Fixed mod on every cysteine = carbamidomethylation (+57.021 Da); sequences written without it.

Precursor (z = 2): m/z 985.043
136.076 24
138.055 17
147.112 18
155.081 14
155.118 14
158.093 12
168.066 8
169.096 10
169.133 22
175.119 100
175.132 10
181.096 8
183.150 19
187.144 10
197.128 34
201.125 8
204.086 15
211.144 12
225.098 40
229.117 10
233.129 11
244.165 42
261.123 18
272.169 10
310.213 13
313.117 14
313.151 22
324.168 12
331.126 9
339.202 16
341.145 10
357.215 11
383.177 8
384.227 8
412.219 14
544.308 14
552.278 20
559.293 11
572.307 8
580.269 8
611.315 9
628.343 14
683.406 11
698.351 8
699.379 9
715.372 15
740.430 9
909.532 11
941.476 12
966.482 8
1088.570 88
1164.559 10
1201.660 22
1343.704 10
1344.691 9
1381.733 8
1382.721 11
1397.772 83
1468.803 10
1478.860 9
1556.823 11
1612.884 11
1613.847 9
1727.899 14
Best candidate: KLDGSAPVLPYISPLQDR
Confidence: 99%
Mods: none
Calculated monoisotopic mass: 1968.0680 Da
Bonds covered: 9 of 17
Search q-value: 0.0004
Source protein: EF-hand domain-containing protein (CHLRE_12g505250v5, A8IJV3)
Protein positions: 8-25
Taxon: Chlamydomonas reinhardtii
Order taken from the database: K1-L2, G4-S5, P7-V8, P10-I12, P14-D17
Assignments: 175.119 y1, 1088.570 y9, 1397.772 y12, 197.128 internal-PV, 136.076 immonium Y, 313.151 internal-GSAP, 169.133 internal-PV-28, 1201.660 y10, 183.150 internal-LP-28, 261.123 internal-PY, 339.202 b3-18, 715.372 y6, 1727.899 y16, 628.343 y5, 544.308 a6, 310.213 internal-PVL, 211.144 internal-LP, 158.093 y1-17, 1612.884 y15, 357.215 b3, 233.129 internal-PY-28, 169.096 internal-AP, 1468.803 y13, 229.117 internal-LD, 331.126 internal-DGSA, 611.315 y5-17, 698.351 y6-17, 201.125 internal-IS, 572.307 b6

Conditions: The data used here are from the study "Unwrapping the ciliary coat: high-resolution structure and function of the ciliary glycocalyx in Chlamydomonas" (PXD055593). The analysed material came from Chlamydomonas reinhardtii. Proteins were cut into peptides with trypsin. MS/MS on Q Exactive HF, fragmentation by HCD.